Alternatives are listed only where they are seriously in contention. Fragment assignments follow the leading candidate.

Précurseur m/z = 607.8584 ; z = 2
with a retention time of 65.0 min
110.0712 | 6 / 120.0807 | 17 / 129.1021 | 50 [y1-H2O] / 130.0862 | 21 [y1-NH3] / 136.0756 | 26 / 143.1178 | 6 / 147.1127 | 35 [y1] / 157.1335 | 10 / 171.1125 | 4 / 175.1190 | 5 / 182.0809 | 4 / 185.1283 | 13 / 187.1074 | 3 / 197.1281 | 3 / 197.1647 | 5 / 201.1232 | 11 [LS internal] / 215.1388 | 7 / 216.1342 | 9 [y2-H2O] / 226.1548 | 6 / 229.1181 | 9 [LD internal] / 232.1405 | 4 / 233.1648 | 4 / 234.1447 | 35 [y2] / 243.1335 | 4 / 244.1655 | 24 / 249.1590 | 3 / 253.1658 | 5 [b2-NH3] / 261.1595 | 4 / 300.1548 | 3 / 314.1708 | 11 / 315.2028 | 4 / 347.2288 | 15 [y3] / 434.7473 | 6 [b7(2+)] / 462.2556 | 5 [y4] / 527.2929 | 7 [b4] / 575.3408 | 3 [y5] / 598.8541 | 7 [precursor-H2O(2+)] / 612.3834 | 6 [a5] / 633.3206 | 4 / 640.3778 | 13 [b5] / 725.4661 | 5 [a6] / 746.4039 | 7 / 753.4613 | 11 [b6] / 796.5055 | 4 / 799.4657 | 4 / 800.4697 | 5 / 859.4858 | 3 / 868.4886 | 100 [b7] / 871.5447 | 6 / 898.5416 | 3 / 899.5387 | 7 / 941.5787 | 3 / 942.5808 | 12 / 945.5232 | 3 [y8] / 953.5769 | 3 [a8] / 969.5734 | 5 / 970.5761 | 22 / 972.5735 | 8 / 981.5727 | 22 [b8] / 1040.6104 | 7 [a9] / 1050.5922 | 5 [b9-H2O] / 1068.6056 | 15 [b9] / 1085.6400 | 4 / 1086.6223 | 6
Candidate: LREQILDLSK
Confidence in the match: confident
Chemical formula: C53H95N15O17
Calculated mass: 1213.7030 Da
Intensity explained: 59%
Bonds covered: 7 of 9
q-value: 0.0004
Precursor neutral mass: 1213.702 Da
Stretches of unproven order: L1-R2, E3-Q4

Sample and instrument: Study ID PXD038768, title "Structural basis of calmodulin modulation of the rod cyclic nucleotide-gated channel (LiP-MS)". Derived from Bos taurus. Conditions of this sample: material: rod outer segment membranes. The proteins underwent trypsin digestion. Note that the data were acquired on Orbitrap Exploris 480 with HCD fragmentation.